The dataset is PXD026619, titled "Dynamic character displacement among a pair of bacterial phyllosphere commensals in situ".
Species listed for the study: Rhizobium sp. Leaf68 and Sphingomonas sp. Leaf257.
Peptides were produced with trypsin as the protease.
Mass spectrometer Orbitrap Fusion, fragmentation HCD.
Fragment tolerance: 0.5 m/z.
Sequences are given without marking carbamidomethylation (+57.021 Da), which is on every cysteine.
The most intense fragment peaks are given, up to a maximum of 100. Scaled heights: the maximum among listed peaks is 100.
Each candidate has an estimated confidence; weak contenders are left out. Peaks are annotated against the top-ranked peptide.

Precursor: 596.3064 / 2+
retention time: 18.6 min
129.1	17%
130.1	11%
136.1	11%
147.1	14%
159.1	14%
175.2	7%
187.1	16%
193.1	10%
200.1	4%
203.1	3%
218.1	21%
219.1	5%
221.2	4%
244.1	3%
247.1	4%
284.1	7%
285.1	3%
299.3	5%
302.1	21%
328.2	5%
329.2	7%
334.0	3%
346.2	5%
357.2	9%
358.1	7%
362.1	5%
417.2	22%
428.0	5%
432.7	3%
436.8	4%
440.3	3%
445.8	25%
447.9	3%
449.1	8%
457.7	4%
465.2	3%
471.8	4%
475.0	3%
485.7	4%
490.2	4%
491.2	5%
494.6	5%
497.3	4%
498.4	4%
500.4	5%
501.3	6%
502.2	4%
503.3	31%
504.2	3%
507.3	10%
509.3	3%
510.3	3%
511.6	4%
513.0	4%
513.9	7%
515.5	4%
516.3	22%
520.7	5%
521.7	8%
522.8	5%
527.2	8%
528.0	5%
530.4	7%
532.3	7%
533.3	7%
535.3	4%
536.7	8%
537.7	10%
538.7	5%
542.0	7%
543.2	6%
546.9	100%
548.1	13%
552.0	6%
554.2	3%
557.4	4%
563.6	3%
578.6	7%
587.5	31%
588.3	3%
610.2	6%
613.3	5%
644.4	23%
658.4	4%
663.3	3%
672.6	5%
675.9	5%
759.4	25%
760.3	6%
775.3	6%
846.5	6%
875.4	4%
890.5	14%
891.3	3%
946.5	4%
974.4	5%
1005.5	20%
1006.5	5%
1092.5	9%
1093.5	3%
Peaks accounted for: y1-H2O 129.1, y1 147.1, a2 159.1, b2 187.1, y2-H2O 200.1, y2 218.1, b3-H2O 284.1, b3 302.1, y3-H2O 328.2, y3-NH3 329.2, y3 346.2, y4 417.2, y8++ 445.8, y9++ 503.3, y5 516.3, y10-H2O++ 537.7, y10++ 546.9, precursor-H2O++ 587.5, y6 644.4, y7 759.4, y7 isotope 760.3, b7 775.3, b8 846.5, y8 890.5, y8 isotope 891.3, b9 974.4, y9 1005.5, y9 isotope 1006.5, y10 1092.5, y10 isotope 1093.5
Best match: VSDMDKVAQAK - very strong, 99%
Modified residues: none
Molecular formula: C49H86N14O18S
Error: +1.4 ppm
Observed mass: 1190.598 Da